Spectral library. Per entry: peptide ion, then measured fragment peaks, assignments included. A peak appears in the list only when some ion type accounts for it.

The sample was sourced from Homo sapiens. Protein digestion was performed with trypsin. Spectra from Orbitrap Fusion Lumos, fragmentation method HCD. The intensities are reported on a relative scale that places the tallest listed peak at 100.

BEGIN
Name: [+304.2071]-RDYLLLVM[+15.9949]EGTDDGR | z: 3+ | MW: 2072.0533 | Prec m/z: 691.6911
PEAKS
175.1187 | 14 = y1
232.1401 | 100 = y2
288.6746 | 26 = b2 2+
347.1671 | 36 = y3
483.2904 | 51 = b5 2+
539.8326 | 64 = b6 2+
589.3666 | 34 = b7 2+
589.8682 | 39 = b7 2+ 13C
620.2629 | 34 = y6
670.3592 | 54 = prec-CH4SO 3+
749.3043 | 26 = y7
832.3417 | 52 = y8-CH4SO
835.4628 | 22 = b4-NH3
931.4103 | 26 = y9-CH4SO
965.5723 | 19 = b5
1044.4908 | 15 = y10-CH4SO
1078.6566 | 24 = b6
END
Conf.: confident

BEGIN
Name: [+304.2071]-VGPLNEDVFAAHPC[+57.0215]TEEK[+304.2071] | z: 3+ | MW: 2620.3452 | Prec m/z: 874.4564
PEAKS
110.0714 | 38 = immonium H
120.0809 | 9 = immonium F
235.1187 | 5 = internal-HP
258.0909 | 8 = internal-PC[+57.0215]
305.2144 | 14 = tag ion
359.1197 | 6 = internal-NED
376.2882 | 9 = a1
404.2833 | 40 = b1
451.3206 | 23 = y1
461.3047 | 12 = b2
534.2723 | 16 = y6 2+
580.3629 | 11 = y2
593.7964 | 12 = y7-H2O 2+
602.8013 | 6 = y7 2+
603.3036 | 6 = y7 2+ 13C
671.4418 | 15 = b4
709.4055 | 7 = y3
777.9149 | 5 = b12 2+
785.4842 | 7 = b5
796.9064 | 5 = y11 2+
810.4536 | 13 = y4
914.5259 | 7 = b6
970.4839 | 11 = y5
1029.5541 | 36 = b7
1049.5266 | 7 = y6-H2O
1067.5360 | 100 = y6
1109.5441 | 4 = y17 2+
1128.6212 | 20 = b8
1204.5942 | 9 = y7
1275.6884 | 8 = b9
1276.6902 | 10 = b9 13C
1346.7249 | 17 = b10
1417.7635 | 30 = b11
1418.7668 | 33 = b11 13C
1493.7406 | 4 = y10
1526.8264 | 4 = a12
1554.8237 | 6 = b12
1555.8239 | 7 = b12 13C
END
Conf.: confident